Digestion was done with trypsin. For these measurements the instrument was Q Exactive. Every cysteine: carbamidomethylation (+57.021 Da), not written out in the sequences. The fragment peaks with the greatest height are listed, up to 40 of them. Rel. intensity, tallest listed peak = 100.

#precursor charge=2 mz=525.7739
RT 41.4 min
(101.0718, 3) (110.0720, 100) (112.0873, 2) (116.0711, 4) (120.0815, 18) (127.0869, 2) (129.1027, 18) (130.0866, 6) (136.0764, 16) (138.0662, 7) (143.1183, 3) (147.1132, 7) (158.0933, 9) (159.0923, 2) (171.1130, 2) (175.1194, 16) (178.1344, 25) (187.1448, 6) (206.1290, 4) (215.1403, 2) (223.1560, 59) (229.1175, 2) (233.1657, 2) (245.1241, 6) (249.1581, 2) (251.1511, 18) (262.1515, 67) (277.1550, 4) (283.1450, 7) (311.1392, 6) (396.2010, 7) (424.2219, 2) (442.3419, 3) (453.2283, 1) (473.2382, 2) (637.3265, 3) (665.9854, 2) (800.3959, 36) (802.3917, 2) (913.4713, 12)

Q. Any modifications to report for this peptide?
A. None.

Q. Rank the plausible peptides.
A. {"HIYFLDSR": "99%"}

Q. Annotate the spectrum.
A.
175.1194 y1
262.1515 y2
637.3265 y5
800.3959 y6
913.4713 y7
251.1511 b2
158.0933 y1-NH3
245.1241 y2-NH3
473.2382 y4-NH3
396.2010 b3-H2O
223.1560 a2
229.1175 int. LD
249.1581 int. IY-CO
277.1550 int. IY
283.1450 int. YF-CO
311.1392 int. YF
424.2219 int. IYF
110.0720 imm H
112.0873 imm R-NH3
120.0815 imm F
136.0764 imm Y

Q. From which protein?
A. Divergent polysaccharide deacetylase (TPHV1_110093, A0A0B7GTL0, Treponema phagedenis), residues 355 to 362 (other genes whose proteins hold it: 1).

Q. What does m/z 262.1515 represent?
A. m/z 262.1515 is due to y2, that is, the last 2 residues (SR), charge 1+.